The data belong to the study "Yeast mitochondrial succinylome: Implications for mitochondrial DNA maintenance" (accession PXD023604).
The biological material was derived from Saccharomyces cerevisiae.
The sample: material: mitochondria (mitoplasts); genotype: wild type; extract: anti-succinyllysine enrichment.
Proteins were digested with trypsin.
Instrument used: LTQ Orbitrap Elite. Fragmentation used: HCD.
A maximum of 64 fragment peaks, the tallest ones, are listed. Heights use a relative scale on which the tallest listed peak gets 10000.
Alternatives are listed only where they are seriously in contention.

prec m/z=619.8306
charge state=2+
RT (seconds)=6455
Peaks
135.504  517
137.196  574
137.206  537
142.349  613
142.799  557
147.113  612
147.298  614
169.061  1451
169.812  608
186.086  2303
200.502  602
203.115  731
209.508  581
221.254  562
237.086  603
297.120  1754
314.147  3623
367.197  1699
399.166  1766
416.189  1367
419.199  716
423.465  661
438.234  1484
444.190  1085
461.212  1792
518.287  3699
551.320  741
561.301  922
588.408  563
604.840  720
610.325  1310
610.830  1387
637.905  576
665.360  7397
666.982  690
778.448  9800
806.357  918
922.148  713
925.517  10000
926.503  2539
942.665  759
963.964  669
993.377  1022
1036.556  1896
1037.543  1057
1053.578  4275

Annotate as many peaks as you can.
y(1) = 147.113, b(2)-17 = 169.061, b(2) = 186.086, b(3)-17 = 297.120, b(3) = 314.147, y(3) = 367.197, y(4) = 438.234, b(4)-17 = 444.190, b(4) = 461.212, y(5) = 551.320, p-18^2 = 610.830, y(6) = 665.360, y(7) = 778.448, y(8) = 925.517, y(9)-17 = 1036.556, y(9) = 1053.578

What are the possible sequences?
ANQFINLAGYK
Confidence: confident, 99%

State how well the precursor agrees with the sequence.
Error +0.9 ppm vs. calculated m/z 619.8300.

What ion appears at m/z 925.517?
The peak at m/z 925.517 comes from y(8), that is, the last 8 residues (FINLAGYK), charge 1+.

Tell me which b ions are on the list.
b2, b3 and b4.

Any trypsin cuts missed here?
Missed cleavages: none.